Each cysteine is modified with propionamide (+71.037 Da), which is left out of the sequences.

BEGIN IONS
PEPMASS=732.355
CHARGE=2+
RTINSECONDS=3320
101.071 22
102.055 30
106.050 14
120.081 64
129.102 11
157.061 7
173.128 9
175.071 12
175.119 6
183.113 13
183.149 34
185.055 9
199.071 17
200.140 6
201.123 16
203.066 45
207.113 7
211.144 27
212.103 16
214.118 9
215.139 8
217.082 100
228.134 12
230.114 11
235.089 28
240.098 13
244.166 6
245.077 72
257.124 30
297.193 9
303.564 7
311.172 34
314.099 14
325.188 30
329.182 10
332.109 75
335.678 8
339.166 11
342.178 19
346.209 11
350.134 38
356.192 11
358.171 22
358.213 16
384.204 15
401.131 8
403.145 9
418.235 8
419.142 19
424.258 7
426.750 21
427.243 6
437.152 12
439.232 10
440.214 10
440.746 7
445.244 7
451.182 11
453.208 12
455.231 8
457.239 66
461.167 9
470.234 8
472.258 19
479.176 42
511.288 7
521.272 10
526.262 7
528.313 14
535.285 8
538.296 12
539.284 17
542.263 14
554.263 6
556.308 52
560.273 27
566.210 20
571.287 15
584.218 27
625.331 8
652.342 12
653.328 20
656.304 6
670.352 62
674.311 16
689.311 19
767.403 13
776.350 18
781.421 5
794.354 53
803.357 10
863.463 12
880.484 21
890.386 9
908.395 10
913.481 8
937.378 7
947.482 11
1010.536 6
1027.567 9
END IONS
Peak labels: 106.050 y1 | 235.089 y2 | 437.152 y4 | 584.218 y5 | 794.354 y7 | 908.395 y8 | 201.123 b2 | 329.182 b3 | 457.239 b4 | 556.308 b5 | 670.352 b6 | 767.403 b7 | 880.484 b8 | 217.082 y2-H2O | 332.109 y3-H2O | 419.142 y4-H2O | 566.210 y5-H2O | 776.350 y7-H2O | 890.386 y8-H2O | 183.113 b2-H2O | 311.172 b3-H2O | 439.232 b4-H2O | 440.214 b4-NH3 | 538.296 b5-H2O | 539.284 b5-NH3 | 652.342 b6-H2O | 653.328 b6-NH3 | 863.463 b8-NH3 | 1010.536 b9-NH3 | 173.128 a2 | 528.313 a5 | 175.071 int(SD-CO) | 183.149 int(PI-CO) | 185.055 int(SD-H2O) | 200.140 int(QV-CO) | 203.066 int(SD) | 211.144 int(PI) | 212.103 int(NP) | 214.118 int(VN) | 228.134 int(QV) | 230.114 int(TQ) | 245.077 int(DE) | 257.124 int(QQ) | 325.188 int(NPI) | 342.178 int(QVN) | 350.134 int(FSD) | 356.192 int(QQV) | 358.171 int(TQQ) | 358.213 int(PIF) | 424.258 int(VNPI) | 445.244 int(PIFS) | 470.234 int(QQVN) | 472.258 int(NPIF) | 479.176 int(FSDE) | 560.273 int(PIFSD) | 689.311 int(PIFSDE) | 101.071 Q immonium | 102.055 E immonium | 120.081 F immonium
Plausible peptides:
  VTQQVNPIFSDES	very strong
Modified residues: none | Chemical formula: C63H98N16O24 | Monoisotopic mass: 1462.6940 Da | Bonds covered: 10 of 12 | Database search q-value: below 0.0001 | Protein match: GMP reductase (GMPR2, A0AAA9SH20) | Taxon: Bos taurus | Residues the ladder does not order: V1-T2, S10-D11

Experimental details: Sample organism: Bos taurus. The protein sample was treated with trypsin for digestion. MS used: Q Exactive HF.